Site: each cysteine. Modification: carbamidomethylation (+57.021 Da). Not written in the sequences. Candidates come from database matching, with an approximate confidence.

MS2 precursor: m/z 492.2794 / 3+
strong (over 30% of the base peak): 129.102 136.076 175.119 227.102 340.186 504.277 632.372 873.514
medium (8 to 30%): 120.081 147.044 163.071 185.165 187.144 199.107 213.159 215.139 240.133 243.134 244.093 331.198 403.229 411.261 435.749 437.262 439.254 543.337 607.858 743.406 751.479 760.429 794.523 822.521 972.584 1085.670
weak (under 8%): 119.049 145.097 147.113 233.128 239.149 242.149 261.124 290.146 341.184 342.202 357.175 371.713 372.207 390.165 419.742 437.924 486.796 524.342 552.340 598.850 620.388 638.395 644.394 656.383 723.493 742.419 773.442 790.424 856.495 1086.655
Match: YPELVLQKTLDR
Match probability: 0.99
Mods: none; Calculated mass: 1473.8191 Da; Precursor error: -1.9 ppm; Backbone bonds with an ion: 11 of 11; Neutral mass: 1473.816 Da; Residues the ladder does not order: none
Fragment annotation: 136.076 (imm(Y)) | 227.102 (int(PE)) | 504.277 (y4) | 340.186 (int(PEL)) | 632.372 (y5) | 873.514 (y7) | 175.119 (y1) | 760.429 (y6) | 199.107 (int(PE-CO)) | 187.144 (int(TL-CO)) | 439.254 (int(PELV)) | 215.139 (int(TL)) | 972.584 (y8) | 243.134 (int(EL)) | 403.229 (y3) | 185.165 (int(LV-CO)) | 543.337 (y9²⁺) | 743.406 (y6-NH3) | 437.262 (y7²⁺) | 607.858 (y10²⁺) | 1085.670 (y9) | 213.159 (int(LV)) | 486.796 (y8²⁺) | 598.850 (y10-H2O²⁺) | 242.149 (int(LQ)) | 342.202 (int(ELV)) | 372.207 (y6-NH3²⁺) | 437.924 (y11³⁺) | 290.146 (y2) | 233.128 (a2) | 552.340 (int(PELVL)) | 656.383 (y11²⁺) | 742.419 (y6-H2O) | 261.124 (b2) | 371.713 (y6-H2O²⁺) | 390.165 (b3) | 856.495 (y7-NH3)

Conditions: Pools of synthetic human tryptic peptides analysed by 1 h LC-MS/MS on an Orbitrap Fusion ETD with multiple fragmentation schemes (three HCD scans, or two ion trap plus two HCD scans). Sample details: run type: standard. Fragmented using HCD. Sample: chemically synthesised peptides.